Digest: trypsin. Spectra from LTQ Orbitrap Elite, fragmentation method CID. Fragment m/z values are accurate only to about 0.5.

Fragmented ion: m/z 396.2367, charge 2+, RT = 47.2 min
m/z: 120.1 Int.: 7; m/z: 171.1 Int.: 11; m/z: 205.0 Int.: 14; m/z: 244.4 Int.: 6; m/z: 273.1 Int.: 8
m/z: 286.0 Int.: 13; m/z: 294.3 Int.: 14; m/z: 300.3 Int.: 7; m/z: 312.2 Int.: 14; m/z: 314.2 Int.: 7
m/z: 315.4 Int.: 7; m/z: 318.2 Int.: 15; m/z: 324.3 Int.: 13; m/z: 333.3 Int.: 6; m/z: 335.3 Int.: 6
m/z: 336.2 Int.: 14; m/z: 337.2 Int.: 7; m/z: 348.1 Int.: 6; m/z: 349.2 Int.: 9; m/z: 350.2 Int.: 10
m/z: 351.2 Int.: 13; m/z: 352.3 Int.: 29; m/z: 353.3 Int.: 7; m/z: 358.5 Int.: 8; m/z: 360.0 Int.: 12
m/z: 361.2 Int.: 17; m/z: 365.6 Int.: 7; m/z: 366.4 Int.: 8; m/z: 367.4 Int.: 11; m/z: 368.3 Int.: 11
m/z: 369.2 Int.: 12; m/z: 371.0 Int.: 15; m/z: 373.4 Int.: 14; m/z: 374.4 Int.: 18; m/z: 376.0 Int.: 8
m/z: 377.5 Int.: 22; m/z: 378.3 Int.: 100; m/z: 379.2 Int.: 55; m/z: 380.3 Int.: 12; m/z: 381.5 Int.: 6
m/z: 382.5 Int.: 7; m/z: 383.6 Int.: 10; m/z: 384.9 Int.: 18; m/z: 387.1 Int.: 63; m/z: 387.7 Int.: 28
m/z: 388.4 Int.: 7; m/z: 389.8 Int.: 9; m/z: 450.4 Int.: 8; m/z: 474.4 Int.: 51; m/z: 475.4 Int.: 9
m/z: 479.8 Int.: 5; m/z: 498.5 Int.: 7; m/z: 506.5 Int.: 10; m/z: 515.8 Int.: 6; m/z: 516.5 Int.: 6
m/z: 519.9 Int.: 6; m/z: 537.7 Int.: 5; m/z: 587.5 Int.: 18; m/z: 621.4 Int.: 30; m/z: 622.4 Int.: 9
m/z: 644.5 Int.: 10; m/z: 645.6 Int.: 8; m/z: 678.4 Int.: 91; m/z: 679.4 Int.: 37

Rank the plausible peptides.
IGDIVFK [very likely]

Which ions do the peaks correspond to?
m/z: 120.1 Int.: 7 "imm F"; m/z: 171.1 Int.: 11 "b(2)"; m/z: 205.0 Int.: 14 "?"; m/z: 244.4 Int.: 6 "?"; m/z: 273.1 Int.: 8 "?"
m/z: 286.0 Int.: 13 "b(3)"; m/z: 294.3 Int.: 14 "y(2)"; m/z: 300.3 Int.: 7 "?"; m/z: 312.2 Int.: 14 "?"; m/z: 314.2 Int.: 7 "?"
m/z: 315.4 Int.: 7 "?"; m/z: 318.2 Int.: 15 "?"; m/z: 324.3 Int.: 13 "?"; m/z: 333.3 Int.: 6 "?"; m/z: 335.3 Int.: 6 "?"
m/z: 336.2 Int.: 14 "?"; m/z: 337.2 Int.: 7 "?"; m/z: 348.1 Int.: 6 "?"; m/z: 349.2 Int.: 9 "?"; m/z: 350.2 Int.: 10 "?"
m/z: 351.2 Int.: 13 "?"; m/z: 352.3 Int.: 29 "?"; m/z: 353.3 Int.: 7 "?"; m/z: 358.5 Int.: 8 "?"; m/z: 360.0 Int.: 12 "?"
m/z: 361.2 Int.: 17 "?"; m/z: 365.6 Int.: 7 "?"; m/z: 366.4 Int.: 8 "?"; m/z: 367.4 Int.: 11 "?"; m/z: 368.3 Int.: 11 "?"
m/z: 369.2 Int.: 12 "?"; m/z: 371.0 Int.: 15 "?"; m/z: 373.4 Int.: 14 "?"; m/z: 374.4 Int.: 18 "?"; m/z: 376.0 Int.: 8 "?"
m/z: 377.5 Int.: 22 "?"; m/z: 378.3 Int.: 100 "?"; m/z: 379.2 Int.: 55 "?"; m/z: 380.3 Int.: 12 "?"; m/z: 381.5 Int.: 6 "?"
m/z: 382.5 Int.: 7 "?"; m/z: 383.6 Int.: 10 "?"; m/z: 384.9 Int.: 18 "?"; m/z: 387.1 Int.: 63 "parent-H2O++"; m/z: 387.7 Int.: 28 "?"
m/z: 388.4 Int.: 7 "?"; m/z: 389.8 Int.: 9 "?"; m/z: 450.4 Int.: 8 "?"; m/z: 474.4 Int.: 51 "?"; m/z: 475.4 Int.: 9 "?"
m/z: 479.8 Int.: 5 "?"; m/z: 498.5 Int.: 7 "?"; m/z: 506.5 Int.: 10 "y(4)"; m/z: 515.8 Int.: 6 "?"; m/z: 516.5 Int.: 6 "?"
m/z: 519.9 Int.: 6 "?"; m/z: 537.7 Int.: 5 "?"; m/z: 587.5 Int.: 18 "?"; m/z: 621.4 Int.: 30 "y(5)"; m/z: 622.4 Int.: 9 "y(5) isotope"
m/z: 644.5 Int.: 10 "?"; m/z: 645.6 Int.: 8 "?"; m/z: 678.4 Int.: 91 "y(6)"; m/z: 679.4 Int.: 37 "y(6) isotope"

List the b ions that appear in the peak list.
b2 and b3.

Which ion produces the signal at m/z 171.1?
The ion observed at m/z 171.1 is b(2). It represents the first 2 residues (IG), charge 1+.

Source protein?
DNA topoisomerase 1 (topA, Q18BD6), residues 401 to 407.

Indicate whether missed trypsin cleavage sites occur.
None.